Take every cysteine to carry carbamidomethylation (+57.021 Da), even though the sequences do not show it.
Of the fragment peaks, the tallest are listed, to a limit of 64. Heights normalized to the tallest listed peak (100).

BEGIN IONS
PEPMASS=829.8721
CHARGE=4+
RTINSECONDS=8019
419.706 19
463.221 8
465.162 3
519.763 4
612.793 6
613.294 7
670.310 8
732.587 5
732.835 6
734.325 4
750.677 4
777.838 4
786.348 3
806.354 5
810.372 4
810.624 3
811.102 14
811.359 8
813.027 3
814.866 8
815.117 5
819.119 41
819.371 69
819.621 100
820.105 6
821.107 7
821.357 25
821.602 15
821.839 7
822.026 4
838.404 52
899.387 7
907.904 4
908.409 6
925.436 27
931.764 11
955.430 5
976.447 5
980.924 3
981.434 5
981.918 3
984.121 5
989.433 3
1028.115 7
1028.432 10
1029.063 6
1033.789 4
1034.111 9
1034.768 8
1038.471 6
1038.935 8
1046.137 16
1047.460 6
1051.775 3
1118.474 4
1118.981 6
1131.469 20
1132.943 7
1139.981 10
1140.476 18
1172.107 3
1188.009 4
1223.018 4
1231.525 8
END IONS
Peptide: [+43.0058]-HGESAWNLENRFSGWYDADLSPAGHEEAK
Reliability: 50%
Also possible: something unlisted, 50%
Measured neutral mass: 3315.459 Da
Explained peaks: 419.706 -> y8++, 463.221 -> y9++, 465.162 -> internal YDAD, 519.763 -> y10++, 612.793 -> y12++, 613.294 -> y5, 670.310 -> y6, 734.325 -> b12-NH3++, 750.677 -> y20+++, 777.838 -> b13-NH3++, 786.348 -> b13++, 806.354 -> b14-NH3++, 814.866 -> b14++, 838.404 -> y8, 899.387 -> b15-NH3++, 907.904 -> b15++, 908.409 -> y9-NH3, 925.436 -> y9, 980.924 -> b16-NH3++, 981.434 -> y18-H2O++, 981.918 -> y18-NH3++, 984.121 -> y26+++, 989.433 -> b16++, 1033.789 -> b27+++, 1046.137 -> y28+++, 1131.469 -> b19-NH3++, 1139.981 -> b19++, 1140.476 -> b19++ 13C, 1188.009 -> b20-NH3++, 1231.525 -> b21-NH3++

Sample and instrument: This sample is of Mus musculus origin. Recorded for this sample: run type: fraction series; strain: C57BL/6; material: hippocampus; extract: synaptosome fraction; treatment: DSSO cross-linking; fraction: SCX fraction 17. Protein cleavage by trypsin. The instrument in this experiment was LTQ Orbitrap Elite; ions were fragmented by CID.